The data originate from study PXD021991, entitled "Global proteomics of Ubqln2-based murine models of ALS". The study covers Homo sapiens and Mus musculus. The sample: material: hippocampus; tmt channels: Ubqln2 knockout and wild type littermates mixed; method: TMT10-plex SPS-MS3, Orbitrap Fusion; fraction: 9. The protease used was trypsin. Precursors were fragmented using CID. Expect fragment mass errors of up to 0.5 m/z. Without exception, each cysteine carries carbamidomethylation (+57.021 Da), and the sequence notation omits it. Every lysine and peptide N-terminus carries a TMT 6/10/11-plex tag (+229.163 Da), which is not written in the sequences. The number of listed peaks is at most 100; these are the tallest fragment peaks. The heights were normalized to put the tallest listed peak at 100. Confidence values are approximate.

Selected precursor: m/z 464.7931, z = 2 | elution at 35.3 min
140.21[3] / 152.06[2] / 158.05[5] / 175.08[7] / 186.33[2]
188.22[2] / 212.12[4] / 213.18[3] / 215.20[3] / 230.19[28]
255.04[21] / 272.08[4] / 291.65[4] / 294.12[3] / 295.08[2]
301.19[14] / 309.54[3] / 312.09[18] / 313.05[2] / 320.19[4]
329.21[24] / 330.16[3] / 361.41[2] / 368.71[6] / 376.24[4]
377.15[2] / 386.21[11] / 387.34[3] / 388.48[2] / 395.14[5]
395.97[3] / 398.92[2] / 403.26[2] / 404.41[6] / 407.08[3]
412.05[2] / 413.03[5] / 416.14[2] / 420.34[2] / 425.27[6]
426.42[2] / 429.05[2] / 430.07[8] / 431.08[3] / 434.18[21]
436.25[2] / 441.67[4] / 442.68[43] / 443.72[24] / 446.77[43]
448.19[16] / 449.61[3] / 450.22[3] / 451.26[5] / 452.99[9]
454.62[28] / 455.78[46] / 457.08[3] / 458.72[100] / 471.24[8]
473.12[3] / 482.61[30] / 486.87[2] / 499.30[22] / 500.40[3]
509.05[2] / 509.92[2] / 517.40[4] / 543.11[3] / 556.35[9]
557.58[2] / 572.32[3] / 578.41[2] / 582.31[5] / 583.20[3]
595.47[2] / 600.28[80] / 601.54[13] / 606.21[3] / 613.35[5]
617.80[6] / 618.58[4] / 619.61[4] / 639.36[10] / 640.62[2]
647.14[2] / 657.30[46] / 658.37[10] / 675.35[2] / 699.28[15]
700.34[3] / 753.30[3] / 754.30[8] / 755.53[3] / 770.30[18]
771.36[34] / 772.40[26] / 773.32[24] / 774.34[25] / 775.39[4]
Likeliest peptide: VGLTGPR (confidence 95%)
Modifications: only the fixed ones
Molecular formula: C38[13C]4H74N11[15N]O11
Calculated monoisotopic mass: 927.5705 Da
Intensity explained: 33%
Precursor neutral mass: 927.572 Da
Order taken from the database: T4-G5
Interpreted peaks:
ion	m/z
y1	175.08
y2	272.08
y4	430.07
y6	600.28
b2	386.21
b3	499.30
b5	657.30
b6	754.30
y1-NH3	158.05
y2-NH3	255.04
y3-NH3	312.09
b5-H2O	639.36
a1	301.19
a3	471.24
b1 or y3	329.21
p-H2O²⁺	455.78
b2 isotope	387.34
y4 isotope	431.08
b3 isotope	500.40
b5 isotope	658.37